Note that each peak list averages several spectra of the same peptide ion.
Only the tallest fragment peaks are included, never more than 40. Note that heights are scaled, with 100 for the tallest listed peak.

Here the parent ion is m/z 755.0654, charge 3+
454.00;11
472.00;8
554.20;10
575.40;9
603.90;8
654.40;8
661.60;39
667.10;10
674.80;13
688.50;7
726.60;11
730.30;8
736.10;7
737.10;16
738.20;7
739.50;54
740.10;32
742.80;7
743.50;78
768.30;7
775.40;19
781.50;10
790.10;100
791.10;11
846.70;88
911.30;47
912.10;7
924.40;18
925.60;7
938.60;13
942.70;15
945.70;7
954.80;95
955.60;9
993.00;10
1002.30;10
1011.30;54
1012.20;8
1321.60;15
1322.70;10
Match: ELLSEITRPNATYSLEIADK
Estimated probability: 0.99
Chemical formula: C99H163N25O35
Monoisotopic mass: 2262.1743 Da
Share of listed intensity explained: 71%
Cleavages seen: 11 of 19
Protein: Ovalbumin-related protein Y (SERPINB14B, P01014)
Location: 86-105
Protein's organism: Gallus gallus
Fragment ions:
454.00;11 [none]
472.00;8 [b8 2+]
554.20;10 [b5-H2O]
575.40;9 [y5]
603.90;8 [b11-H2O 2+ or y11-H2O 2+]
654.40;8 [b12-H2O 2+]
661.60;39 [y12 2+]
667.10;10 [none]
674.80;13 [y18 3+]
688.50;7 [y6]
726.60;11 [none]
730.30;8 [y13-H2O 2+]
736.10;7 [b13-H2O 2+]
737.10;16 [none]
738.20;7 [none]
739.50;54 [y13 2+]
740.10;32 [none]
742.80;7 [none]
743.50;78 [none]
768.30;7 [none]
775.40;19 [y7]
781.50;10 [none]
790.10;100 [y14 2+]
791.10;11 [none]
846.70;88 [y15 2+]
911.30;47 [y16 2+]
912.10;7 [none]
924.40;18 [none]
925.60;7 [none]
938.60;13 [y8]
942.70;15 [b8]
945.70;7 [y17-H2O 2+]
954.80;95 [y17 2+]
955.60;9 [none]
993.00;10 [b18-H2O 2+ or b18-NH3 2+]
1002.30;10 [none]
1011.30;54 [y18 2+]
1012.20;8 [none]
1321.60;15 [y12]
1322.70;10 [y12 iso1]

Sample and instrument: Species: Gallus gallus. The experiment used CID for fragmentation. Fragment masses are of low resolution, good to about 0.5 m/z.